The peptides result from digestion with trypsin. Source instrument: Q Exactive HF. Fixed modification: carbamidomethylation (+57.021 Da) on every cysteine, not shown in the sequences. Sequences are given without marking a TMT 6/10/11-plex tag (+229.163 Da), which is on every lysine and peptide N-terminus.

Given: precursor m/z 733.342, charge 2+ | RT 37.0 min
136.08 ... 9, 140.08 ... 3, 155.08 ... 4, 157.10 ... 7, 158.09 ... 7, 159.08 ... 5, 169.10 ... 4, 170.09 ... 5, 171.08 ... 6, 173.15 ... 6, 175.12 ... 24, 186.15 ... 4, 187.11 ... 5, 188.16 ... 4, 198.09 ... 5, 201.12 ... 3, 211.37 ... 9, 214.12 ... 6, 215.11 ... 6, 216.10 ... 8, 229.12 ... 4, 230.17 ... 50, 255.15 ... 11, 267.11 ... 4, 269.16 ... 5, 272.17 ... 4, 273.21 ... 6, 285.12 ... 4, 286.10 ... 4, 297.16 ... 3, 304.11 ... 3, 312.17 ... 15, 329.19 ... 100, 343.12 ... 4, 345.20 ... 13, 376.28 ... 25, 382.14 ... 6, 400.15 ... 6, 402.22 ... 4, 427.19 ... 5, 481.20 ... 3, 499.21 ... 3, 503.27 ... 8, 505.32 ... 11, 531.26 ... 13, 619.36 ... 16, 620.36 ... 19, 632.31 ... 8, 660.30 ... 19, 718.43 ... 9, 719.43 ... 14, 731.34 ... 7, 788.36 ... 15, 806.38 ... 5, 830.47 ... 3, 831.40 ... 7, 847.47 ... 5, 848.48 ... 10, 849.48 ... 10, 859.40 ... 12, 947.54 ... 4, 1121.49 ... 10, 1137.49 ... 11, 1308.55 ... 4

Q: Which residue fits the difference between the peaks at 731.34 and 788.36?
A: Difference 57.02, in line with glycine (G) (residue mass 57.02).

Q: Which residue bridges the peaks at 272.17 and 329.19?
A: Gap: 57.02 | Match: glycine (G) | Residue mass: 57.02

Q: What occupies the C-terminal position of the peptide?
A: Arginine (R).

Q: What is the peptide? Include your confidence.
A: DGEEAGAYDGPR, 0.99

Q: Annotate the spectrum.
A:
Imm-Y: 136.08
int. GP: 155.08
y1-NH3: 158.09
y1: 175.12
whole tag: 230.17
y2-NH3: 255.15
y2: 272.17
y3-NH3: 312.17
y3: 329.19
b1: 345.20
b2: 402.22
y4-NH3: 427.19
a3: 503.27
b3: 531.26
a4: 632.31
b4: 660.30
b5: 731.34
b6: 788.36
y8: 806.38
a7: 831.40
b7: 859.40
y11: 1121.49
b9: 1137.49

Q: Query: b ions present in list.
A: b1, b2, b3, b4, b5, b6, b7 and b9.

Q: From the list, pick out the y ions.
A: y1, y2, y3, y8 and y11.